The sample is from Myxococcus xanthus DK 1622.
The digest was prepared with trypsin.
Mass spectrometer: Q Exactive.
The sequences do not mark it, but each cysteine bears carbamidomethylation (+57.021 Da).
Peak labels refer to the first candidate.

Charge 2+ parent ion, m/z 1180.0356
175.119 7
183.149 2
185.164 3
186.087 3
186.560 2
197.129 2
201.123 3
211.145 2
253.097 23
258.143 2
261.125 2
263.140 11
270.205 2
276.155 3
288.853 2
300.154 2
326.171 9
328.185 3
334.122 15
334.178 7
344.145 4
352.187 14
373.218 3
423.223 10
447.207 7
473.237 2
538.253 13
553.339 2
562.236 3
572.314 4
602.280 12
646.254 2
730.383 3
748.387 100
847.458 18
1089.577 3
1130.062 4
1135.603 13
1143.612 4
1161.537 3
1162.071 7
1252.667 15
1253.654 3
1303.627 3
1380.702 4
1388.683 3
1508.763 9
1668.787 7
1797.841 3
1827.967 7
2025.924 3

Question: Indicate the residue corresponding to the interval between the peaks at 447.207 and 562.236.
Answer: The gap comes to 115.029. The residue that fits is aspartate (D), residue mass 115.027.

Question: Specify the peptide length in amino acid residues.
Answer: Its length is 19 residues.

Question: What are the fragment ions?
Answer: 276.16 y2, 423.22 y3, 538.25 y4, 748.39 y6, 847.46 y7, 1089.58 y9, 1252.67 y10, 1380.70 y11, 1508.76 y13, 1668.79 y14, 1797.84 y15, 2025.92 y17, 334.12 b2, 447.21 b3, 562.24 b4, 258.14 y2-H2O, 730.38 y6-H2O, 183.15 internal-PI-CO, 197.13 internal-VP, 211.15 internal-PI, 261.13 internal-M(+15.99)L, 326.17 internal-PID, 473.24 internal-PIDF, 602.28 internal-PIDFE

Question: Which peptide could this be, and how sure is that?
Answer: WM(+15.99)LDECGAQYEIVPIDFEK, probability 99%

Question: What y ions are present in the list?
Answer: y2, y3, y4, y6, y7, y9, y10, y11, y13, y14, y15 and y17.

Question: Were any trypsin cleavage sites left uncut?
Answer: The peptide contains none.

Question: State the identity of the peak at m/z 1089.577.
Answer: The ion y9 accounts for m/z 1089.577: the last 9 residues (EIVPIDFEK), charge 1+.

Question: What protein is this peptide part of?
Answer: Glutathione S-transferase domain protein (MXAN_0548, Q1DEV6), residues 16 to 34.